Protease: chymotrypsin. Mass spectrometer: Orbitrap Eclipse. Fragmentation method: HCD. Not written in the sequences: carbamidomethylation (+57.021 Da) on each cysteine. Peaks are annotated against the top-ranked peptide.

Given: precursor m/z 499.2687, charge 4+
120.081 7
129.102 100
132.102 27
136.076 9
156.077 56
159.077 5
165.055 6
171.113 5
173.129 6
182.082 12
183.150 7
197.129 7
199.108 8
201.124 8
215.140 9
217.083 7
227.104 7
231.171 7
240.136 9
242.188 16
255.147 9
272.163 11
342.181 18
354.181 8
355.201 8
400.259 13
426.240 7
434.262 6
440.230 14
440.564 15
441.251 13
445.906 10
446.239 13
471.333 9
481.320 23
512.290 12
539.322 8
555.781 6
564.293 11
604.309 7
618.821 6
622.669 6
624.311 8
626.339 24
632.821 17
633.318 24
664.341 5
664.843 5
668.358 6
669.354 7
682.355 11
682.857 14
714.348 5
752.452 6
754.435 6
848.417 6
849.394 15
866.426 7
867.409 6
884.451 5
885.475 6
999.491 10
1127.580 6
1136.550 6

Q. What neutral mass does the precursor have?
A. Mass (neutral) 1993.046 Da, computed as (m/z − 1.00728) × 4.

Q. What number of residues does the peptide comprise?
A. 18 residues in total.

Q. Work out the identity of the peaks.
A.
156.077 → y1
255.147 → y2
342.181 → y3
441.251 → y4
512.290 → y5
626.339 → y6
754.435 → y7
434.262 → y8^2+
664.341 → y12^2+
622.669 → y17^3+
355.201 → b3
1127.580 → b10
564.293 → b10^2+
555.781 → b10-NH3^2+
272.163 → int(ALS)
400.259 → int(KALS)
426.240 → int(PEKA)
664.843 → y12^2+ isotope

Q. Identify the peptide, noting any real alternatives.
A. KPEKALSEEDLKNAVSVH
Certainty: 0.99

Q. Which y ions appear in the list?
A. y1, y2, y3, y4, y5, y6, y7, y8, y12 and y17.